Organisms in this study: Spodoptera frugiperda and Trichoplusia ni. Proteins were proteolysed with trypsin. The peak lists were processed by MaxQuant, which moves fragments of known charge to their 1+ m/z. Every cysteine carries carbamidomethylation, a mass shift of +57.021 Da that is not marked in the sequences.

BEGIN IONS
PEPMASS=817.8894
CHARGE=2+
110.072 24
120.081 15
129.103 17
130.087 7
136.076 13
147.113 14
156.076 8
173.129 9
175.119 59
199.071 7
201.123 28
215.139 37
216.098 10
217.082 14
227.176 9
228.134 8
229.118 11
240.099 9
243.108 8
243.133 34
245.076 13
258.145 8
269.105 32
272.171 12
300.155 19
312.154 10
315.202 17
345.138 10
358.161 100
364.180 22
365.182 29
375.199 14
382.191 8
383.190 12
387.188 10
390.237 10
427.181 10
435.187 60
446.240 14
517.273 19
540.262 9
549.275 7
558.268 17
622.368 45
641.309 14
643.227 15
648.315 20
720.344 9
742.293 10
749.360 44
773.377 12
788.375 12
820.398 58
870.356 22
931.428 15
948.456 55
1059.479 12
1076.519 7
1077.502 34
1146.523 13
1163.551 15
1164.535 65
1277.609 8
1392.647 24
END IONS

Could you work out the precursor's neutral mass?
By the relation M = (m/z − 1.00728) × 2, M is 1633.764 Da.

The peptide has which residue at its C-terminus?
R = arginine.

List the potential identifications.
IEDLSQ[Deamidated]QATMAAAER [99%]

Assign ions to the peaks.
175.119 [y1], 375.199 [y3], 446.240 [y4], 517.273 [y5], 648.315 [y6], 749.360 [y7], 820.398 [y8], 948.456 [y9], 1077.502 [y10], 1164.535 [y11], 1277.609 [y12], 1392.647 [y13], 243.133 [b2], 358.161 [b3], 931.428 [y9-NH3], 1059.479 [y10-H2O], 1146.523 [y11-H2O], 540.262 [b5-H2O], 215.139 [a2], 173.129 [LS-CO internal], 199.071 [SQ[Deamidated]-H2O internal], 201.123 [LS internal], 217.082 [SQ[Deamidated] internal], 229.118 [DL internal], 245.076 [ED internal], 345.138 [SQ[Deamidated]Q internal]

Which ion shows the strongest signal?
The ion observed at m/z 358.161 is b3. It represents the first 3 residues (IED), charge 1+.

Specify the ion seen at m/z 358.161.
That peak, m/z 358.161, is b3: the first 3 residues (IED), charge 1+.

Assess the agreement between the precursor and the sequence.
Expected m/z 817.8882; deviation +1.5 ppm.